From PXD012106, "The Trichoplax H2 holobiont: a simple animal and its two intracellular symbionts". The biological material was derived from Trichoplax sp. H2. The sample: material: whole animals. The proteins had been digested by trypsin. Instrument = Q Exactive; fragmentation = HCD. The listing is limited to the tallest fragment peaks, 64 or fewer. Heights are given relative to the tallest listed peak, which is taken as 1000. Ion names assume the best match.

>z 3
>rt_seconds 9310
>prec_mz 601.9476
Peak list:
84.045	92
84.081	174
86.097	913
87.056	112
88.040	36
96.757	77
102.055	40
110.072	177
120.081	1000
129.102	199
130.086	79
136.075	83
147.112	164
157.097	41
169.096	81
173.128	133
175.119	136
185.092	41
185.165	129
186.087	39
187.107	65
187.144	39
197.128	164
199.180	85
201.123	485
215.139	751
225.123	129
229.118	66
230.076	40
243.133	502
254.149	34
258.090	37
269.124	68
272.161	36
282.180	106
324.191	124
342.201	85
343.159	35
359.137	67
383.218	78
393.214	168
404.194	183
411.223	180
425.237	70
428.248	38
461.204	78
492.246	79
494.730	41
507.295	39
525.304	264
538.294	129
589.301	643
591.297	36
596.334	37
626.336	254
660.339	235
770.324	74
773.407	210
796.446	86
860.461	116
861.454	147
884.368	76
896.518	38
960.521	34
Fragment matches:
175.119,y1
383.218,y3
626.336,y6
773.407,y7
770.324,b7
884.368,b8
343.159,int. IDN
84.045,imm E-H2O
86.097,imm L/I
87.056,imm N
88.040,imm D
102.055,imm E
110.072,imm H
120.081,imm F
Interpretation: HETSSIDNFFSGVAHR
Probability correct: 0.90
Modifications: none | Calculated mass: 1802.8336 Da | Cleavages seen: 6 of 15 | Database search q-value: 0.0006 | Observed mass: 1802.821 Da | Order taken from the database: H1-D7, S11-V13, A14-H15
Probable second peptide in the scan: EIVSLAPPTM[Oxidation]K/2 at m/z 601.33, with y1 147.112, b2 243.133, b3 342.201, y4 492.246, y5 589.301, y6 660.339